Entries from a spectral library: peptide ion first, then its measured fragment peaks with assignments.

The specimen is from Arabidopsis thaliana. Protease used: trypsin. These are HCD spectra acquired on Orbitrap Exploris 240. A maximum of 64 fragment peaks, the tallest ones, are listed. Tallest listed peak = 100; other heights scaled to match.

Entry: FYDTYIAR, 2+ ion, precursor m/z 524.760
110.071 / 3
115.087 / 1
119.049 / 1
120.081 / 100 imm(F)
121.076 / 2
129.103 / 8
130.087 / 4
130.099 / 1
133.043 / 1
136.076 / 75 imm(Y)
141.066 / 1
147.113 / 6
157.096 / 2
158.092 / 1 y1-NH3
159.077 / 2
175.120 / 11 y1
187.072 / 2
207.113 / 1
217.082 / 2 internal DT
217.134 / 3
219.151 / 2
226.585 / 2
229.131 / 2 y2-NH3
243.110 / 1
244.167 / 1
245.130 / 1
246.157 / 4 y2
249.160 / 8
258.108 / 2
260.198 / 3
265.119 / 1 internal TY
277.155 / 2
279.099 / 2 internal YD
283.145 / 40 a2
288.204 / 2
289.201 / 1
311.140 / 4 b2
342.216 / 2 y3-NH3
359.240 / 5 y3
362.135 / 3 internal YDT-H2O
379.209 / 1
380.147 / 3 internal YDT
413.214 / 1
416.289 / 2
426.166 / 2 b3
451.736 / 2
480.776 / 2
522.312 / 7
529.372 / 1
579.324 / 1
623.354 / 22 y5
720.374 / 7 y6-H2O
721.369 / 3
738.380 / 57 y6
771.479 / 6
805.415 / 5
883.430 / 2 y7-H2O
901.445 / 19 y7
934.540 / 5
Confidence in the match: very strong

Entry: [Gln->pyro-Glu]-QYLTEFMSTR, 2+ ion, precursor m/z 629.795
110.072 / 33
120.081 / 94 imm(F)
121.078 / 15
129.067 / 5
129.103 / 41
130.065 / 8
130.087 / 12
131.096 / 6
136.076 / 50 imm(Y)
137.073 / 11
143.118 / 10
147.114 / 12
157.098 / 9
159.078 / 5
159.092 / 15
160.111 / 7
162.090 / 6
169.134 / 5
171.114 / 7
172.111 / 5
173.129 / 7
175.120 / 29 y1
177.103 / 5
183.150 / 10
184.148 / 5
187.145 / 13 internal LT-CO
189.088 / 6 internal ST
197.129 / 16 internal LT-H2O
199.181 / 12
201.125 / 10
203.103 / 9 internal TE-CO
205.100 / 5
213.088 / 15 internal TE-H2O
215.140 / 17 internal LT
226.582 / 29
228.134 / 6
228.176 / 5
231.098 / 22 internal TE
247.110 / 16 a2
275.103 / 5 b2
276.168 / 9 y2
284.172 / 5
335.136 / 5
345.192 / 8 y3-H2O
346.175 / 9 y3-NH3
360.194 / 7 a3
363.200 / 35 y3
386.216 / 5
388.188 / 14 b3
449.182 / 5
461.236 / 6
471.223 / 38 b4-H2O
489.234 / 25 b4
494.240 / 44 y4
549.287 / 5
600.265 / 18 b5-H2O
611.302 / 6
641.309 / 100 y5
752.347 / 5 y6-H2O
770.353 / 63 y6
814.471 / 5
871.400 / 56 y7
872.416 / 16
1265.706 / 5
Confidence in the match: very strong